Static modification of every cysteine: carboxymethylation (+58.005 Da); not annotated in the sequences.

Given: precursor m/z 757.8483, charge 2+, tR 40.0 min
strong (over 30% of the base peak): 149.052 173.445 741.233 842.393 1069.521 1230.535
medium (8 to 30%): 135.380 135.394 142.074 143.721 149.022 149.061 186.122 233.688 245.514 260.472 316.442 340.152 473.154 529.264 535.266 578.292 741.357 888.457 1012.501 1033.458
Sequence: GGVACGGLTYSSTAGR
Estimated confidence: 0.90
Lower-ranked matches: none close
Modifications: only the fixed ones; Elemental formula: C61H99N19O24S; Error: -0.7 ppm; Bonds covered: 6 of 15; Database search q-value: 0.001; Neutral mass: 1513.682 Da; Order not shown by the fragments: G1-A4, G7-L8, S11-R16
Assigned peaks: 186.122 (a3) | 535.266 (y11++) | 578.292 (y6) | 741.357 (y7) | 842.393 (y8) | 1012.501 (y10) | 1069.521 (y11) | 1230.535 (y12)

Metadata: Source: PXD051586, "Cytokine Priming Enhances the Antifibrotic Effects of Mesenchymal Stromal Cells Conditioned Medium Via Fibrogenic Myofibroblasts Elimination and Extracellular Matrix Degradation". The analysed material came from Homo sapiens. Recorded for this sample: strain: adipose-derived mesenchymal stromal cells; material: conditioned medium; treatment: none (resting); extract: proteins retained on 3 kDa filter. The protease here was trypsin. The instrument used was Orbitrap Fusion.